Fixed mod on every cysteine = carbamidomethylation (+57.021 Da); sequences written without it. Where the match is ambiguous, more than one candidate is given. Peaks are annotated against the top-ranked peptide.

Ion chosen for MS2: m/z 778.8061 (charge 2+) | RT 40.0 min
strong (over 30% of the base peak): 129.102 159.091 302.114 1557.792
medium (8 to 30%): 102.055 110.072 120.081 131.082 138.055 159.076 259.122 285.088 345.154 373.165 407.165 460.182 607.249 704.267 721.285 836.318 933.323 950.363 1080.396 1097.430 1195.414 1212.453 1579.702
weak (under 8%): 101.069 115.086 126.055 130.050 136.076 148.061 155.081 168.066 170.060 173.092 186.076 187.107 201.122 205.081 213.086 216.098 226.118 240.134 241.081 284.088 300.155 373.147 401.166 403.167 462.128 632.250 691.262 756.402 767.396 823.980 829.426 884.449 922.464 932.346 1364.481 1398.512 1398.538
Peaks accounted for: {"y1 +E": 148.061, "y2 +G": 205.081, "y9": 1097.430, "y10 +D": 1212.453, "y11 +W": 1398.538, "b2 +SA": 159.076, "b3 +W": 345.154, "b4 +D": 460.182, "b5 +F": 607.249, "b6 +N": 721.285, "b7 +D": 836.318, "b8 +N": 950.363, "y1-H2O": 130.050, "y4-NH3": 462.128, "y9-NH3": 1080.396, "y10-NH3": 1195.414, "y11-NH3(2+)": 691.262, "b6-NH3": 704.267, "b8-H2O": 932.346, "b8-NH3": 933.323, "a2": 131.082, "internal WD": 302.114, "internal AWD": 373.147, "imm. E": 102.055, "imm. F": 120.081, "imm. W": 159.091}
Sequence: SAWDFNDNKCNGE 99%
Elemental formula: C64H89N19O25S
Theoretical neutral mass: 1555.5998 Da
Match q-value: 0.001
Order not shown by the fragments: S1-A2, K9-N11

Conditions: The specimen is from Mus musculus. Sample conditions: material: pancreas; extract: peptides, guanidine HCl extraction and solid phase extraction, reduced and alkylated. The peptides were analyzed without enzymatic digestion. Source instrument: Q Exactive.